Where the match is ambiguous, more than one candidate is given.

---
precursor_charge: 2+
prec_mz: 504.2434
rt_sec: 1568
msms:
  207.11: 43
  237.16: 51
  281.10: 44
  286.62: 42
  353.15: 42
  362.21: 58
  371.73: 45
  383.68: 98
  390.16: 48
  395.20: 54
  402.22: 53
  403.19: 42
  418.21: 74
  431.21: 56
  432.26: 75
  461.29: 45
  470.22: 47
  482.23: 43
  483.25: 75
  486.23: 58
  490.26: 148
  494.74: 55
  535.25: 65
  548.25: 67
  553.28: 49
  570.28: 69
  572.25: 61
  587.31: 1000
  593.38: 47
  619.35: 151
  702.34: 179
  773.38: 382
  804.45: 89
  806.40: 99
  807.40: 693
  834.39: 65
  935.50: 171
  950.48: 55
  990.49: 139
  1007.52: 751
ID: SFADPSLDR
Probability correct: 99%
Also possible: none close
PTMs: none; Calculated mass: 1006.4720 Da; Precursor error: +0.3 ppm; Protein match: UDP-2,3-diacylglucosamine pyrophosphatase LpxI (lpxI, Q9A716); Protein positions: 35-43; Protein's organism: Caulobacter vibrioides
Ion assignments: 207.11: a2; 490.26: y4; 570.28: y5-NH3; 587.31: y5; 702.34: y6; 773.38: y7

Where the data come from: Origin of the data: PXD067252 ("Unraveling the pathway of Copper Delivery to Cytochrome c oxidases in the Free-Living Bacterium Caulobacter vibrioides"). Sampled organism(s): Caulobacter vibrioides NA1000. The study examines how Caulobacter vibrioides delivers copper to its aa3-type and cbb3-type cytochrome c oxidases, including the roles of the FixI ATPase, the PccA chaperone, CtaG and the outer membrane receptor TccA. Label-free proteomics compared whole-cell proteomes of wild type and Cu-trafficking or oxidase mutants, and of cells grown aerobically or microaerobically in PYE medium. Recorded for this sample: strain: NA1000; material: whole cells. Digestion: trypsin. Recorded on timsTOF Pro.